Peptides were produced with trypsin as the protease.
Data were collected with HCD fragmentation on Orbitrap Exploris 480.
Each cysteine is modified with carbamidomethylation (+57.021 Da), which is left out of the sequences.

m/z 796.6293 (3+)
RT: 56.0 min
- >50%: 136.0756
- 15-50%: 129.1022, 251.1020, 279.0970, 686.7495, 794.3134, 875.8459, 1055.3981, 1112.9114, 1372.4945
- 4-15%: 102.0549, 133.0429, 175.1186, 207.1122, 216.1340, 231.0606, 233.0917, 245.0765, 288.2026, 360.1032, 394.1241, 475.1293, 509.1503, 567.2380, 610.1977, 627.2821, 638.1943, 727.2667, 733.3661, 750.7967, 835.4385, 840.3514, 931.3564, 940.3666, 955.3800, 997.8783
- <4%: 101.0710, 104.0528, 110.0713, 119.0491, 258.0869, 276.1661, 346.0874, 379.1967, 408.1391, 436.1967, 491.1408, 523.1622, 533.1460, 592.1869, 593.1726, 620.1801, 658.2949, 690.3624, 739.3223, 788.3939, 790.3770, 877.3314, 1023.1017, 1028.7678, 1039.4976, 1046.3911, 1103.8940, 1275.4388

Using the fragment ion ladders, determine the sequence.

With a charge of 3+, the precursor at m/z 796.6293 amounts to 2386.866 Da as a neutral molecule.

y series | from C-terminus | start H2O + H+ (19.018):
y1 175.1186: +156.1008 = R
y2 276.1661: +101.0475 = T
y3 436.1967: +160.0306 = C(+57.02)
y4 567.2380: +131.0413 = M
y5 727.2667: +160.0287 = C(+57.02)
y6 840.3514: +113.0847 = L/I
y7 955.3800: +115.0286 = D
y9 1275.4388: +320.0588 = a gap consistent with C(+57.02) + C(+57.02)
y10 1372.4945: +97.0557 = P
Beyond the last y ion, up to the whole peptide (MH+): 1015.38 = an open gap

b ladder, read from the N-terminal end, beginning with a proton (1.007):
b2 279.0970: +278.0897 = perhaps D + Y, or F + M, or M + M(+15.99) (order unknown)
b3 394.1241: +115.0271 = D
b4 509.1503: +115.0262 = D
b5 638.1943: +129.0440 = E

Between the cleavages of b 638.1943 and y 1372.4945, by the precursor mass: 378.19 = an open gap

Result: [gap 278.0897]DDE[gap 378.19]P[gap 320.0588]DLCMCTR, incomplete where a mass is shown. L stands for leucine or isoleucine, which have the same mass.

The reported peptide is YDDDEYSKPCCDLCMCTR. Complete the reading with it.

278.0897: YD, 278.090 by calculation
378.19: YSK, 378.190 by calculation
320.0588: C(cam)C(cam), 320.061 by calculation
Peptide mass: 2386.863 Da (calculated).

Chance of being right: 99%
Peak labels: y1 (175.1186); y2 (276.1661); y3 (436.1967); y4 (567.2380); y5 (727.2667); y6 (840.3514); y7 (955.3800); y9 (1275.4388); y10 (1372.4945); y10++ (686.7495); y11++ (750.7967); y12++ (794.3134); y13++ (875.8459); y14++ (940.3666); y15++ (997.8783); y16++ (1055.3981); y17++ (1112.9114); b2 (279.0970); b3 (394.1241); b4 (509.1503); b5 (638.1943); y14-H2O++ (931.3564); y16-H2O++ (1046.3911); y17-H2O++ (1103.8940); b4-H2O (491.1408); b5-H2O (620.1801); a2 (251.1020); a5 (610.1977); internal-SK (216.1340); internal-DD (231.0606); internal-DE (245.0765); internal-DDD (346.0874); internal-DDE (360.1032); internal-YSK (379.1967); internal-DEY (408.1391); internal-DDDE (475.1293); internal-PCCD (533.1460); Imm-E (102.0549); Imm-M (104.0528); Imm-C(cam) (133.0429); Imm-Y (136.0756)